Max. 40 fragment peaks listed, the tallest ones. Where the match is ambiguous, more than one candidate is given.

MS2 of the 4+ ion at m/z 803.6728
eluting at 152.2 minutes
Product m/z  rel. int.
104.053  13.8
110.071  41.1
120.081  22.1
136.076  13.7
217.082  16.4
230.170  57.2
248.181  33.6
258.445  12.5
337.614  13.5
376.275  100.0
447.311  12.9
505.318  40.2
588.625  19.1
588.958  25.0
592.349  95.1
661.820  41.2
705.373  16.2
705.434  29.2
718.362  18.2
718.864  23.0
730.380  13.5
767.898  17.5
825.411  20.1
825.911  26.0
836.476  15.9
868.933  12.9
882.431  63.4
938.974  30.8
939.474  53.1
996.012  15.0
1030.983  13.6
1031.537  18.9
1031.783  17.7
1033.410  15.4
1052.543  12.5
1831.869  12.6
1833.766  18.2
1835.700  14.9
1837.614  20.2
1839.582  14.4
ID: (tmt)-IGHTGMETEHIVDNILAVSEMLSEK(tmt) [99%]
Explained intensity: 71%
Cleavages seen: 12 of 24
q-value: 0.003
Interpreted peaks:
| m/z | ion |
|---|---|
| 104.053 | imm M |
| 110.071 | imm H |
| 217.082 | SE internal |
| 230.170 | tag ion |
| 376.275 | y1 |
| 505.318 | y2 |
| 588.625 | b14^3 |
| 588.958 | b14^3+i |
| 592.349 | y3 |
| 661.820 | b10^2 |
| 705.434 | y4 |
| 718.362 | b11^2 |
| 718.864 | b11^2+i |
| 767.898 | b12^2 |
| 825.411 | b13^2 |
| 825.911 | b13^2+i |
| 836.476 | y5 |
| 882.431 | b14^2 |
| 938.974 | b15^2 |
| 939.474 | b15^2+i |
| 1052.543 | y7 |

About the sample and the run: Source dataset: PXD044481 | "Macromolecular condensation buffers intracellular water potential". The sample is from Mus musculus. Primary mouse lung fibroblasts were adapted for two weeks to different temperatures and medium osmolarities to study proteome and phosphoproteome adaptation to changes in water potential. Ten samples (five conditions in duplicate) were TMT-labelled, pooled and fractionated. Experimental condition: material: primary lung fibroblasts; tmt channels: control, hypoosmotic, hyperosmotic, low temperature, high temperature (duplicates) mixed in one run. Proteolytic enzyme: trypsin. How were the spectra acquired? On Q Exactive, using HCD.